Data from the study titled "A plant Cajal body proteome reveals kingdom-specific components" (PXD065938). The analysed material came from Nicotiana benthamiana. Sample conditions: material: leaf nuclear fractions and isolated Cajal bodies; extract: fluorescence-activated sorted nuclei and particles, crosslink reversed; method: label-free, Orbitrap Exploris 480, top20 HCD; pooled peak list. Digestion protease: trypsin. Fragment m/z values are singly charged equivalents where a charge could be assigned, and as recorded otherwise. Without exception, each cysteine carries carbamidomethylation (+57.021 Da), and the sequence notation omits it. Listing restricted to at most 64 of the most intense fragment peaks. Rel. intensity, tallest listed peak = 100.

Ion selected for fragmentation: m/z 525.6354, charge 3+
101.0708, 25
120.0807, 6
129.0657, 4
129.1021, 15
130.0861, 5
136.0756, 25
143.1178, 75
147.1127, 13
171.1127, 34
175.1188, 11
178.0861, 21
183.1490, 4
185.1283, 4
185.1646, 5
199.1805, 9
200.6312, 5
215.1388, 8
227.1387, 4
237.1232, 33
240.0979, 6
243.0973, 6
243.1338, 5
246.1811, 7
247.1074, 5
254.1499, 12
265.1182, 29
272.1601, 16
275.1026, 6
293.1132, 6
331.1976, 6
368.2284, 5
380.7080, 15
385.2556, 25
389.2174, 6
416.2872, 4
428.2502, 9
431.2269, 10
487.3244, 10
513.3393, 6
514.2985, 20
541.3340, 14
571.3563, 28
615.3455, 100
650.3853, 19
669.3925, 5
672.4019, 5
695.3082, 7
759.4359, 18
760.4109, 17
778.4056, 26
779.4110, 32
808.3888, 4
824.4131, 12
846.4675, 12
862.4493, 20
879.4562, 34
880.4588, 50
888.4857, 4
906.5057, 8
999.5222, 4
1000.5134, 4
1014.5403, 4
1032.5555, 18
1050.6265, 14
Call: KTTPIQQQYAAVVK
Reliability: high, 90%
Calculated mass: 1573.8828 Da
Precursor error: +1.0 ppm
Intensity explained: 17%
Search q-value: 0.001
Order not fixed by the main ion series: K1-T3, A11-V12
Identified fragments: y1 = 147.1127; y2 = 246.1811; y4 = 416.2872; y5 = 487.3244; y6 = 650.3853; y8 = 906.5057; b3 = 331.1976; b4 = 428.2502; b5 = 541.3340; b6 = 669.3925; y1-H2O = 129.1021; y1-NH3 = 130.0861; a5 = 513.3393; immonium Q = 101.0708; immonium Y = 136.0756